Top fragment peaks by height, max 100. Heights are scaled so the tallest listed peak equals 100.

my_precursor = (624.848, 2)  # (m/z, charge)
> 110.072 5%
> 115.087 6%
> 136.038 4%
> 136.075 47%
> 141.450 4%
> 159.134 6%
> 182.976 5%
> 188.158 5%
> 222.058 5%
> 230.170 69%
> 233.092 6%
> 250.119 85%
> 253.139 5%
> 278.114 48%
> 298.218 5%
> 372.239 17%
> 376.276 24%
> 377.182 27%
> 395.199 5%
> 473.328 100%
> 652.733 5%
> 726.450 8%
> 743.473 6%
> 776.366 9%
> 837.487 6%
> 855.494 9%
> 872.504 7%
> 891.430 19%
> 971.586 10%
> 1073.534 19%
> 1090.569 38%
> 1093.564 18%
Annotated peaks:
y_1 +K(+229.16): 376.276
y_2 +P: 473.328
y_4 +NR: 743.473
y_4 2+: 372.239
y_5 +E: 872.504
y_6 +V: 971.586
b_2 +NY: 278.114
b_3 +V: 377.182
b_6 +ENR: 776.366
y_4-NH3: 726.450
y_5-NH3: 855.494
a_2: 250.119
imm(Y): 136.075
tag ion: 230.170
Shortlist:
  NYVENRPK(+229.16), confident
Chemical formula: C52[13C]4H90N15[15N]O16
Calculated mass: 1247.6825 Da
Intensity explained: 74%
Cleavages seen: 5 of 7
Observed mass: 1247.681 Da

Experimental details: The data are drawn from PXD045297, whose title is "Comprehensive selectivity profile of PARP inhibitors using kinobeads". Organism: Homo sapiens. Recorded for this sample: material: lysate mix of HEK293, K-562, HepG2 cells and placenta; method: kinobeads pull-down, TMT labelled. Cleavage enzyme: trypsin.